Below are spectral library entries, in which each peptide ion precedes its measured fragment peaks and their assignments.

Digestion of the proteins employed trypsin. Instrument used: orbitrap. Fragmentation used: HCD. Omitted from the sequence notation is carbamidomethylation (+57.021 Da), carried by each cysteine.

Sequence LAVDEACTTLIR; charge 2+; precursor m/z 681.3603
120.08 482
129.10 999
130.09 310
136.08 568
141.10 112
143.12 98
147.11 545
157.13 227 a2
175.12 125 y1
185.13 480 b2
185.17 151
226.46 338
235.11 109
242.15 98
244.17 519
283.14 125
394.72 145
397.21 125
410.24 86
603.36 383
604.37 134
613.33 166
643.60 112
652.80 182
717.32 137
717.83 259
745.83 116
758.84 188
759.34 229 b7
763.41 335 y6
768.35 295
834.44 321 y7
835.87 112
840.86 124
846.83 159
849.35 112
855.83 133
925.45 244
963.51 217 y8
966.49 109
1078.52 507 y9
1109.48 120
1177.58 297 y10
Certainty: 99%

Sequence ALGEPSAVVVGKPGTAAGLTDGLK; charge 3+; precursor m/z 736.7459
129.10 198 y1-18
133.06 74
136.08 53
141.10 51
147.11 84 y1
157.13 848 a2
159.09 50
169.10 61
185.10 83
185.13 501 b2
186.12 155 internal GK
187.07 244 internal GE
226.47 62
238.12 65 internal PSA-18
242.15 383 b3
256.13 142 internal PSA
279.14 69
285.19 54 internal VGK
300.16 67 internal LGE
317.22 117 y3
327.21 101
343.20 200 y7-18^2
355.20 228 internal PSAV
371.19 188 b4
426.27 52
454.26 269 internal PSAVV
541.26 82
550.80 101 y12^2
553.34 142 internal PSAVVV
613.35 152
613.69 233
640.33 72
643.36 79 y14^2
643.86 92 y14^2 M+1
674.32 153
692.89 116 y15^2
693.40 166 y15^2 M+1
703.40 65 y7
738.45 56
739.43 67
742.43 184 y16^2
742.93 206 y16^2 M+1
774.43 50 y8
791.96 79 y17^2
792.47 170
827.48 84 y18^2
827.98 108 y18^2 M+1
838.52 52
870.99 54 y19^2
871.50 129
902.51 63
911.02 52 y20-17^2
919.52 595 y20^2
920.02 999 y20^2 M+1
1003.55 58 y11
1012.56 247 y22^2
1013.06 405 y22^2 M+1
1100.59 711 y12
1228.69 55 y13
1285.72 224 y14
1384.78 125 y15
1385.79 157 y15 M+1
1483.84 65 y16
1484.85 83 y16 M+1
Certainty: 99%

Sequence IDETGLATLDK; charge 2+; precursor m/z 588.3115
120.08 97
129.10 244 y1-18
130.09 96 y1-17
141.10 107
143.12 154
147.11 270 y1
157.13 70
169.10 159
169.13 92
171.11 232
173.13 114
183.11 189
185.09 71
185.16 123
199.18 177
201.12 458 a2
209.17 94
216.10 62
226.46 100
227.18 246
228.13 108
229.12 699 b2
237.16 68
244.17 230
245.08 163
262.14 194 y2
270.18 68
299.17 97
346.12 94 internal DET
358.16 111 b3
367.23 64
375.23 113 y3
419.73 99
420.22 66
454.23 279
475.26 87
476.27 384 y4
547.31 272 y5
582.36 65
661.39 71
675.38 114
709.37 164
717.41 277 y7
718.42 494
749.36 99
767.44 137
810.41 137
818.47 207 y8
819.46 501
820.46 214
838.44 293
907.46 504
909.46 65
930.49 173
931.49 67
941.54 93
947.51 134 y9
948.51 517
951.54 283
952.53 102
965.55 77
1045.52 107 y10-17
1062.53 87 y10
1063.53 999
Certainty: 99%

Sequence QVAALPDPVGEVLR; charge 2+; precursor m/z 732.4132
127.05 88
129.10 104
130.09 125
136.08 111
145.06 88
147.11 290
173.05 101
175.12 71 y1
183.11 63
200.14 169 a2
216.10 65
226.46 82
228.14 117 b2
242.15 58 internal VAA
259.10 60
260.20 192
269.09 68
282.14 110 b3-17
287.10 195
288.10 63
299.17 74 b3
342.14 62
352.20 108 b4-18
353.18 175 b4-17
370.14 180
370.20 155 b4
371.12 65
373.28 139
374.28 61
386.21 64
388.14 180
434.75 311
438.19 64
456.21 61
458.18 57
473.23 68
483.21 59
484.20 75
504.32 124
617.40 57
618.40 62
702.31 78
703.30 88
723.40 118 precursor-18^2
723.88 71
769.46 475 y7
771.45 113
846.46 66
847.48 112
868.49 316
869.47 85
961.49 202
962.50 488
964.48 75
979.49 59
980.53 128
981.53 999 y9
1074.56 93
1075.59 320
1094.62 108 y10
1095.60 57
1165.63 75
1176.64 104 b12
1236.69 207 y12
Certainty: 99%